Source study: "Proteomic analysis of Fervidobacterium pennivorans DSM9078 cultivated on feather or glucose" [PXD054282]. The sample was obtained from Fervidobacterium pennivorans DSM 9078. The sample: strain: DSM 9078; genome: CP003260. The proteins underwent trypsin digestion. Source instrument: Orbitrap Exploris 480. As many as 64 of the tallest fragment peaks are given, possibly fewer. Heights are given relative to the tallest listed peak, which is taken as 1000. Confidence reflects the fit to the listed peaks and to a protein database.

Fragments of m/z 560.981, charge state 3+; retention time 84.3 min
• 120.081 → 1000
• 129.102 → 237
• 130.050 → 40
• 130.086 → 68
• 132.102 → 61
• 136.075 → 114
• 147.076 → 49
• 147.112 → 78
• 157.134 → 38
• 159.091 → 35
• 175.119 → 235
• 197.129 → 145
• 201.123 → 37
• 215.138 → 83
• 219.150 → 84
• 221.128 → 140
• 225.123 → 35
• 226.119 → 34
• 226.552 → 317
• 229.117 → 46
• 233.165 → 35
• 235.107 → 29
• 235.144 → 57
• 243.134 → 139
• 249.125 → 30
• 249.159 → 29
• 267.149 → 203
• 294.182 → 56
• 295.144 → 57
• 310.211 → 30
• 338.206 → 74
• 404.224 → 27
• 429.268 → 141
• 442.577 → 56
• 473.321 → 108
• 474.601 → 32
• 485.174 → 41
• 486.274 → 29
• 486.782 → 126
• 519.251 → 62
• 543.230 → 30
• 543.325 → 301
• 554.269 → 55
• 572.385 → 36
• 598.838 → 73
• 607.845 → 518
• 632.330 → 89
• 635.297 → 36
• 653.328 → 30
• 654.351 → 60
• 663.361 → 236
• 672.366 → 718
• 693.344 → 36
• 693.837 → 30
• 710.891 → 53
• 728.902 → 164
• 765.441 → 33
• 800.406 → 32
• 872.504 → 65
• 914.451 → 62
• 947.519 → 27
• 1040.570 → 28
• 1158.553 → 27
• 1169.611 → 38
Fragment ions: 175.119 y1, 473.321 y4, 572.385 y5, 429.268 y7++, 486.782 y8++, 543.325 y9++, 607.845 y10++, 672.366 y11++, 728.902 y12++, 486.274 y12+++, 225.123 b2, 338.206 b3, 598.838 y10-H2O++, 663.361 y11-H2O++, 197.129 a2, 310.211 a3, 201.123 internal ID-CO, 215.138 internal LE-CO, 229.117 internal ID, 243.134 internal LE
Putative IDs:
1. [-17.0265]-QLLEEIDREVGIKR - 0.75
2. [-17.0265]-QLIEEIDREVGIKR - 0.25
Measured neutral mass: 1679.921 Da